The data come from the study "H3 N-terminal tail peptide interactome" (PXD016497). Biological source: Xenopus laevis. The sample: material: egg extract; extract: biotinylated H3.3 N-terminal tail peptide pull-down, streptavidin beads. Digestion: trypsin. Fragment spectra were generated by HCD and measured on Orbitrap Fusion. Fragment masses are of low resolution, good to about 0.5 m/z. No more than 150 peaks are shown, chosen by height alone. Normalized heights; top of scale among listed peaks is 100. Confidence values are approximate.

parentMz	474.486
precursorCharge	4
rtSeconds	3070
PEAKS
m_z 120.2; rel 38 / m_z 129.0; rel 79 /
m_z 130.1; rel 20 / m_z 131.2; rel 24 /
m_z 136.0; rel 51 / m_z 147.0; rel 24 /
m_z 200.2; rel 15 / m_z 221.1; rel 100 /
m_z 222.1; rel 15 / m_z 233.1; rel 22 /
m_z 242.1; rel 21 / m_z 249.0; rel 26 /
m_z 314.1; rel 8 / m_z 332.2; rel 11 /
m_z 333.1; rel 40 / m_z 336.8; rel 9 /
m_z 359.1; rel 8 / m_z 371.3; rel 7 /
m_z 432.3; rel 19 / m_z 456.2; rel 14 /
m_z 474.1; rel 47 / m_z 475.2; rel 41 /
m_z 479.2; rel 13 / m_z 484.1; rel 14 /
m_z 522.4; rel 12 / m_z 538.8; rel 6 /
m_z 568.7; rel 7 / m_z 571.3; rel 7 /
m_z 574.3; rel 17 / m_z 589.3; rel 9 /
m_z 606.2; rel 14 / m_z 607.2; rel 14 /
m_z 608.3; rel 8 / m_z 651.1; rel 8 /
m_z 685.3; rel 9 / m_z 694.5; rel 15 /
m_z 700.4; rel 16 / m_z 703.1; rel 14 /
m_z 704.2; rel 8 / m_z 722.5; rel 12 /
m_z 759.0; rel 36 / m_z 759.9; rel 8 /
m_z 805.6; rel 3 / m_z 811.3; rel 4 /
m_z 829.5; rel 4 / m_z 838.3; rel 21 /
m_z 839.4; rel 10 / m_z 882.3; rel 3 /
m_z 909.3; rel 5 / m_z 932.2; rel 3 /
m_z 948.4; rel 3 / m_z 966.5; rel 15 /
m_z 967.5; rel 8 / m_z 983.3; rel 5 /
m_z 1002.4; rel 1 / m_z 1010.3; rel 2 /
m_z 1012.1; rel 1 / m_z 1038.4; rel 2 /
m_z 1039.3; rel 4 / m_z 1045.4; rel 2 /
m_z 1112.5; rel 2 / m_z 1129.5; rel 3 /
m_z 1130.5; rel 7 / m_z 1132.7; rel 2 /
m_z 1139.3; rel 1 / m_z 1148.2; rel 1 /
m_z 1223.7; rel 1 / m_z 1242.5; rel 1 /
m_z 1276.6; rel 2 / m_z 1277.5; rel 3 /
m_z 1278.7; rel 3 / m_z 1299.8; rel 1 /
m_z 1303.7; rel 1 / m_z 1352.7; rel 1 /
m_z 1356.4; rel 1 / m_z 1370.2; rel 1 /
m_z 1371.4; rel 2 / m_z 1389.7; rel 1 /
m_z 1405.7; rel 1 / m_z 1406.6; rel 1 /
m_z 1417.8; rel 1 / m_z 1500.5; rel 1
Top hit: TFLQEFYKDDEFGKK (98%)
Molecular formula: C89H127N19O27
Calculated monoisotopic mass: 1893.9149 Da
From protein: DNA replication licensing factor mcm7-B (mcm7-b, Q7ZXB1)
Taxon: Xenopus laevis
Neutral mass: 1893.915 Da
Residues whose order the peaks leave open: T1-F2, L3-Q4, D9-E11
Assigned peaks: 120.2 imm. F | 129.0 y(1)-H2O | 136.0 imm. Y | 147.0 y(1) | 221.1 a(2) | 249.0 b(2) | 314.1 y(3)-H2O | 332.2 y(3) | 456.2 b(7)-H2O++ | 479.2 y(4) | 484.1 y(8)++ | 694.5 y(11)-H2O++ | 703.1 y(11)++ | 811.3 b(13)++ | 838.3 y(7) | 839.4 y(7) isotope | 948.4 y(8)-H2O | 966.5 y(8) | 967.5 y(8) isotope | 1112.5 y(9)-NH3 | 1129.5 y(9) | 1276.6 y(10)